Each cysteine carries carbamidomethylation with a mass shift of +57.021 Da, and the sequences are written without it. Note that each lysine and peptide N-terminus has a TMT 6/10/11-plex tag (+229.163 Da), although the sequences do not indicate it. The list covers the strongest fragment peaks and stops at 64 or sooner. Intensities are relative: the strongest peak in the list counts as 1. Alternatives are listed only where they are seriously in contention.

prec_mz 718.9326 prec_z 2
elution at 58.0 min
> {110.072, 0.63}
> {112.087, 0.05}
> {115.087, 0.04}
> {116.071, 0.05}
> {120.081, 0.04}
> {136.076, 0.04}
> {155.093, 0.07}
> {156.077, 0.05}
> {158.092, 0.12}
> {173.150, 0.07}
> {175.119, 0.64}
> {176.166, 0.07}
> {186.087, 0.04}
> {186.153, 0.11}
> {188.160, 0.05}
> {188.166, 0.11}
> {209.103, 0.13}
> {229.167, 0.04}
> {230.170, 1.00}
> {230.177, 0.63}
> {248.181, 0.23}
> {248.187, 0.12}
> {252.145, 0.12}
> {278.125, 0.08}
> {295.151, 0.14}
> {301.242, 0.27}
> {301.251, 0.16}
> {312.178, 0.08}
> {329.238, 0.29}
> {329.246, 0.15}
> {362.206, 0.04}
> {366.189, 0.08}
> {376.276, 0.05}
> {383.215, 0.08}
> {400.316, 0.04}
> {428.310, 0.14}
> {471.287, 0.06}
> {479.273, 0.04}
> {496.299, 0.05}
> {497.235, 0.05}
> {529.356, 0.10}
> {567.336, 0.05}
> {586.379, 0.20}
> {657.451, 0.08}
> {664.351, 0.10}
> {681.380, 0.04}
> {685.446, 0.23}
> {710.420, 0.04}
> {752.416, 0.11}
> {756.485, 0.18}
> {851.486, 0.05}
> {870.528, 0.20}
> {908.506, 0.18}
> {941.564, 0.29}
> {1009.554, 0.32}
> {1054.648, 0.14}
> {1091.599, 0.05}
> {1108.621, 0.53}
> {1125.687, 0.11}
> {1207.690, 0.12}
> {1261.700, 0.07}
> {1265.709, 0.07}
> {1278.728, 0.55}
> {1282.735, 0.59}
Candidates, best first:
#1 VVTGVANALAHR 99%
Molecular formula: C60[13C]4H110N19[15N]O17 | Matched intensity: 64% | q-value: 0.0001
Peaks accounted for:
  110.07 H immonium
  112.09 R-NH3 immonium
  158.09 y1-NH3+
  175.12 y1+
  186.09 internal AN
  209.10 internal AH
  230.17 cleaved tag
  295.15 y2-NH3+
  301.24 a1+
  312.18 y2+
  329.24 b1+
  366.19 y3-NH3+
  383.22 y3+
  400.32 a2+
  428.31 b2+
  479.27 y4-NH3+
  496.30 y4+
  529.36 b3+
  567.34 y5+
  586.38 b4+
  657.45 a5+
  664.35 y6-NH3+
  681.38 y6+
  685.45 b5+
  710.42 p-NH3++
  752.42 y7+
  756.49 b6+
  851.49 y8+
  870.53 b7+
  908.51 y9+
  941.56 b8+
  1009.55 y10+
  1054.65 b9+
  1091.60 y11-NH3+
  1108.62 y11+
  1125.69 b10+

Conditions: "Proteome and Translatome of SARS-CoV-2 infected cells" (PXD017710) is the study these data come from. Sample origin: Homo sapiens. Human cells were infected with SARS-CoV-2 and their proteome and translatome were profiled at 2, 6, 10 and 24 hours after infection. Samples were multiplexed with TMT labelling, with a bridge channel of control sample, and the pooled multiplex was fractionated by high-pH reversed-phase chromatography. The sample: run type: fraction series; material: cells; fraction: 8. enzyme=trypsin. Acquisition details: instrument Q Exactive HF, fragmentation HCD.